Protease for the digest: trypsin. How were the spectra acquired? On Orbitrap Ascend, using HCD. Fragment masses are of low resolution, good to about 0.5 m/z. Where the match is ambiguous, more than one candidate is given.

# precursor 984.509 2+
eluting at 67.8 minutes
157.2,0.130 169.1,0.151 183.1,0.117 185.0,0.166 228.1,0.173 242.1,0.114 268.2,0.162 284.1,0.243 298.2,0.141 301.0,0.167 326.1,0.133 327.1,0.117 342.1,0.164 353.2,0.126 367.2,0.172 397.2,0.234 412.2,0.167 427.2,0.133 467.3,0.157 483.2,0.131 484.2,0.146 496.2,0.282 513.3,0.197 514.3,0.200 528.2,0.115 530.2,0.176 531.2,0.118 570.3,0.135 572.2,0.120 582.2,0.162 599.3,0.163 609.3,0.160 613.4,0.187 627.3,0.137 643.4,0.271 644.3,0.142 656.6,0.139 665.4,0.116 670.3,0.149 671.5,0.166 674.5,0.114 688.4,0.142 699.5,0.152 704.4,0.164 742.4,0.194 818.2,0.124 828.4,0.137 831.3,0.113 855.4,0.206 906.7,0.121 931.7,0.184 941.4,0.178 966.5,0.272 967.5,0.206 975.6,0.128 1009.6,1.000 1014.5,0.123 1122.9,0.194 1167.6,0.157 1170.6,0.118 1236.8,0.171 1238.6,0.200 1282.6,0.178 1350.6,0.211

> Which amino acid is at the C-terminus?
K, that is, lysine.

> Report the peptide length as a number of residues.
It contains 18 residues.

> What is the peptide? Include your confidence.
EGDQTSNNIPADIVFVLK[Label:13C(6)15N(2)]
Confidence: high, 99%

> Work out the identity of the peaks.
y9 = 1009.6; b3-H2O = 284.1; y12 = 1350.6; y4 = 514.3; b5-H2O = 513.3; y10 = 1122.9; y5 = 613.4; b9-H2O = 941.4; y3 = 367.2; y11 = 1236.8; b4-H2O = 412.2; a7 = 704.4; y2 = 268.2; b2-H2O = 169.1; b8-H2O = 828.4; precursor-H2O^2 = 975.6; a8 = 818.2